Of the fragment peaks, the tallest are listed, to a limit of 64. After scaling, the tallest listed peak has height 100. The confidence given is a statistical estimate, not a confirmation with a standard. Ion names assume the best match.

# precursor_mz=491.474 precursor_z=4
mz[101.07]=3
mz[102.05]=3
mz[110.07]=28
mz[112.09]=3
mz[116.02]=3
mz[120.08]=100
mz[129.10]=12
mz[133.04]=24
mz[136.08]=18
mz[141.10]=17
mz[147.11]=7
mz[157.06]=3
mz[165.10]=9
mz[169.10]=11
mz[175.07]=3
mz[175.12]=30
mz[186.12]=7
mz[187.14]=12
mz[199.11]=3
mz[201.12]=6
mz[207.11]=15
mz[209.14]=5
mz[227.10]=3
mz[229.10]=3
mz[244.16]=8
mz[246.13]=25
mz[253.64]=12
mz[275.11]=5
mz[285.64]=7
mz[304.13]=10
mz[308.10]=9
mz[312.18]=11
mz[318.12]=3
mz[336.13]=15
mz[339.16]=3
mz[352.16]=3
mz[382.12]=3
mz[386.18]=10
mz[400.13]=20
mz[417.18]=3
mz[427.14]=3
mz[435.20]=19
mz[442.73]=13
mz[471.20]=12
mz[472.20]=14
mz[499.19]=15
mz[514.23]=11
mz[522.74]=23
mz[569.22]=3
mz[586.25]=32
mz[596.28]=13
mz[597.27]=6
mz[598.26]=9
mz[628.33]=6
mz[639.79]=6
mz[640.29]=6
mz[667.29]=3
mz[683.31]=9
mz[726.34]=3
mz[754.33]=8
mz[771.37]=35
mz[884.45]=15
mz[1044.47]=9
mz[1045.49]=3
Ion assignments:
y1 +R 175.12
y2 +H 312.18
y3 +C[+57.0215] 472.20
y4 +N 586.25
y5 +K[+57.0215] 771.37
y5++ 386.18
y6 +I 884.45
y6++ 442.73
y7 +C[+57.0215] 1044.47
y7++ 522.74
y8++ +F 596.28
y9++ +S 639.79
y10++ +S 683.31
b3 +M[+15.9949]DH 400.13
b4 +V 499.19
b5 +V 598.26
y4-NH3 569.22
y7-NH3++ 514.23
b3-CH4SO 336.13
b3-H2O 382.12
b4-CH4SO 435.20
b6-H2O 667.29
b7-H2O 754.33
a4 471.20
int(SS-H2O) 157.06
int(SS) 175.07
int(DHV) 352.16
imm H 110.07
imm R-NH3 112.09
imm F 120.08
imm C(cam) 133.04
y9++ isotope 640.29
Peptide: M[+15.9949]DHVVSSFC[+57.0215]IK[+57.0215]NC[+57.0215]HR (90%)
PTMs: oxidation on M1, carbamidomethylation on C9, carbamidomethylation on K11 and carbamidomethylation on C13
Chemical formula: C80H127N27O25S3
Backbone bonds with an ion: 12 of 14
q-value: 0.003
From protein: NACHT, LRR and PYD domains-containing protein 3 (Nlrp3, Q8R4B8)
Protein positions: 659-673
Order not fixed by the main ion series: M1-H3

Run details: The biological material was derived from Mus musculus. Cleavage enzyme: trypsin. Instrument: Q Exactive HF, HCD.